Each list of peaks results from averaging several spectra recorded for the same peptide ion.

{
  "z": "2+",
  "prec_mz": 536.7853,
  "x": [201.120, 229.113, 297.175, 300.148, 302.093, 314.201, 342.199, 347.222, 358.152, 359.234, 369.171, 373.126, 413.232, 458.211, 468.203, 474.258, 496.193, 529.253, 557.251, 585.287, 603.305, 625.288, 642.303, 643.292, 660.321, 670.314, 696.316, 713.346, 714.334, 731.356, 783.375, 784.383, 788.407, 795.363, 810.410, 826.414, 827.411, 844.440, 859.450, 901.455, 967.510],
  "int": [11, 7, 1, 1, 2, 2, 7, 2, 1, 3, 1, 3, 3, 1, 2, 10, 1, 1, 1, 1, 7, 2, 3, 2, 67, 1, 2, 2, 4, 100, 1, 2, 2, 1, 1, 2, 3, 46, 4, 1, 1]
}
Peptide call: DLLAGEDLAR
Confidence: 0.99
Theoretical neutral mass: 1071.5560 Da | Protein match: Bifunctional aspartokinase/homoserine dehydrogenase 1, chloroplastic (AKHSDH1, P49079) | Position in protein: 170-179 | Protein's organism: Zea mays | Order not shown by the fragments: D1-L2, A9-R10
Ion assignments:
| m/z | ion |
|---|---|
| 731.356 | y7 |
| 660.321 | y6 |
| 844.440 | y8 |
| 201.120 | a2 |
| 474.258 | y4 |
| 603.305 | y5 |
| 229.113 | b2 |
| 342.199 | b3 |
| 714.334 | b7 |
| 827.411 | b8 |
| 359.234 | y3 |
| 413.232 | b4 |
| 642.303 | y6-H2O |
| 373.126 | int. AGED |
| 643.292 | y6-NH3 |
| 302.093 | int. GED |
| 826.414 | y8-H2O |
| 696.316 | b7-H2O |
| 314.201 | a3 |
| 713.346 | y7-H2O |
| 358.152 | int. EDL |
| 585.287 | y5-H2O |
| 300.148 | int. DLA |

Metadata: The sample originates from Zea mays. Fragmentation = CID.